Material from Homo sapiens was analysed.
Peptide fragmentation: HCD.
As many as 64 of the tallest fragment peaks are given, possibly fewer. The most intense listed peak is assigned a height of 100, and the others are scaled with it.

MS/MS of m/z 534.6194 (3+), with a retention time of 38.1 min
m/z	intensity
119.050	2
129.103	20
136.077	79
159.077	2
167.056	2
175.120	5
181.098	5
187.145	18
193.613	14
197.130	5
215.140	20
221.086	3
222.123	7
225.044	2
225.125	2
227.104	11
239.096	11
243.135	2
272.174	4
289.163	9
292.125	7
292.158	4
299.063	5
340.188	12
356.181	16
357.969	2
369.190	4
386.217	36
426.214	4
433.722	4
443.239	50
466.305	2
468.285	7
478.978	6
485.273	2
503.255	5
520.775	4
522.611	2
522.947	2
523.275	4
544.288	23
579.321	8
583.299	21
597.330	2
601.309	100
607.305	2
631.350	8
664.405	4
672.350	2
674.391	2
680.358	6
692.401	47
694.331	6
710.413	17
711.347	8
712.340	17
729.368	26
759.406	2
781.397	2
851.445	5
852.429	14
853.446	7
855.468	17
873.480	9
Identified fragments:
m/z 175.120: y1
m/z 289.163: y3
m/z 386.217: y4
m/z 193.613: y4(2+)
m/z 443.239: y5
m/z 222.123: y5(2+)
m/z 544.288: y6
m/z 601.309: y7
m/z 729.368: y8
m/z 680.358: y13(2+)
m/z 243.135: b2
m/z 468.285: b4
m/z 597.330: b5
m/z 710.413: b6
m/z 873.480: b7
m/z 369.190: y4-NH3
m/z 426.214: y5-NH3
m/z 583.299: y7-H2O
m/z 712.340: y8-NH3
m/z 356.181: y8-H2O(2+)
m/z 607.305: y12-H2O(2+)
m/z 225.125: b2-H2O
m/z 579.321: b5-H2O
m/z 692.401: b6-H2O
m/z 855.468: b7-H2O
m/z 520.775: b9-H2O(2+)
m/z 215.140: a2
m/z 159.077: internal-GT
m/z 227.104: internal-PE
m/z 340.188: internal-PEL
m/z 503.255: internal-PELY
m/z 136.077: imm. Y
Best candidate: Q[+0.9840]IKPELYQGTGPGGR
Confidence in the match: high
Chemical formula: C70H112N20O23
Error: +9.6 ppm
Source protein: Synaptotagmin-3 (SYT3, Q9BQG1)
Taxon: Homo sapiens
Residues whose order the peaks leave open: Q1-I2, K3-P4